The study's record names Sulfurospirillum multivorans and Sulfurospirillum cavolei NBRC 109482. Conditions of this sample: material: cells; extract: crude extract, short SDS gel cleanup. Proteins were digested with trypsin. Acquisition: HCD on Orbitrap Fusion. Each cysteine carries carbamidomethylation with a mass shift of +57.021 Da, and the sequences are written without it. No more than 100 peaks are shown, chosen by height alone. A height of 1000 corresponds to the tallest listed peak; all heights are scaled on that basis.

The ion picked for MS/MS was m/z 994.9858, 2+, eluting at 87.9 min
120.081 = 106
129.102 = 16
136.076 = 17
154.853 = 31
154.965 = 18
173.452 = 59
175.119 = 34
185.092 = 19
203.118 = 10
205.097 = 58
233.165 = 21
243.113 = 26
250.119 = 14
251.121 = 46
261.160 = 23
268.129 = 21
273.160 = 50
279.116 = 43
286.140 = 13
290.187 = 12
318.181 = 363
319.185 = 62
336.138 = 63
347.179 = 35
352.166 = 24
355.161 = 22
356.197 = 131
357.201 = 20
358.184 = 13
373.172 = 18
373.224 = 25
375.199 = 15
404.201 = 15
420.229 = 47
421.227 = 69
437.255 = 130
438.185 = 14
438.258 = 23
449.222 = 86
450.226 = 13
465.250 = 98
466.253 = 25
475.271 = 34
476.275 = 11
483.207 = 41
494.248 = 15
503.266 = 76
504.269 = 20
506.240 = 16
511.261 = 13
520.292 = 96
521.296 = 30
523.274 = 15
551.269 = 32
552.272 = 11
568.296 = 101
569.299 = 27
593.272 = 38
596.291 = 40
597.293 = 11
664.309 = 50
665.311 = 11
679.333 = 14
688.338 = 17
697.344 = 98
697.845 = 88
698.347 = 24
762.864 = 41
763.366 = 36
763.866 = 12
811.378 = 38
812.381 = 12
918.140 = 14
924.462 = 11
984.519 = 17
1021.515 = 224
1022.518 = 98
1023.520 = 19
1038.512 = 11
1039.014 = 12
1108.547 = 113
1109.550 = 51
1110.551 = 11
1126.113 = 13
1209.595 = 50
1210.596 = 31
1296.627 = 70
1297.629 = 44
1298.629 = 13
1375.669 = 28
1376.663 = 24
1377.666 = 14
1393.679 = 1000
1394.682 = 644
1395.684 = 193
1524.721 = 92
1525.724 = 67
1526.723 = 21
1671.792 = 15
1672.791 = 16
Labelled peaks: y1 +R at 175.119, y3 +AE at 375.199, y4 +M at 506.240, y5 +S at 593.272, y6 +A at 664.309, y7 +F at 811.378, y8 +L at 924.462, y9 +P at 1021.515, y9 2+ at 511.261, y10 +S at 1108.547, y11 +T at 1209.595, y12 +S at 1296.627, y13 +P at 1393.679, y13 2+ at 697.344, y14 +M at 1524.721, y14 2+ at 762.864, y15 +F at 1671.792, b2 +FG at 205.097, b3 +L at 318.181, b4 +F at 465.250, b5 +M at 596.291, y13-H2O at 1375.669, y13-H2O 2+ at 688.338, a3 at 290.187, a4 at 437.255, a5 at 568.296, int PS at 185.092, int LF-CO at 233.165, int FM-CO at 251.121, int LF at 261.160, int PST-H2O at 268.129, int FM at 279.116, int PST at 286.140, int PSTS at 373.172, int GLFM at 449.222, imm F at 120.081, b3 M+1 at 319.185, a4 M+1 at 438.258, int GLFM M+1 at 450.226, b4 M+1 at 466.253, a5 M+1 at 569.299, b5 M+1 at 597.293, y6 M+1 at 665.311, y13 2+ M+1 at 697.845, y13 2+ M+2 at 698.347, y14 2+ M+1 at 763.366, y14 2+ M+2 at 763.866, y7 M+1 at 812.381, y9 M+1 at 1022.518, y9 M+2 at 1023.520, y10 M+1 at 1109.550, y10 M+2 at 1110.551, y11 M+1 at 1210.596, y12 M+1 at 1297.629, y12 M+2 at 1298.629, y13-H2O M+1 at 1376.663, y13-H2O M+2 at 1377.666, y13 M+1 at 1394.682, y13 M+2 at 1395.684, y14 M+1 at 1525.724, y14 M+2 at 1526.723, y15 M+1 at 1672.791
ID: FGLFMPSTSPLFASMAER
P(correct): 0.99
PTMs: none | Precursor mass error: +1.7 ppm | Backbone bonds with an ion: 15 of 17 | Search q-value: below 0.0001 | Source protein: Phosphatidylserine decarboxylase proenzyme (psd2, A0AA86AQ30) | Position in protein: 118-135 | Organism: Sulfurospirillum multivorans | Measured neutral mass: 1987.957 Da | Residues the ladder does not order: F1-G2, A16-E17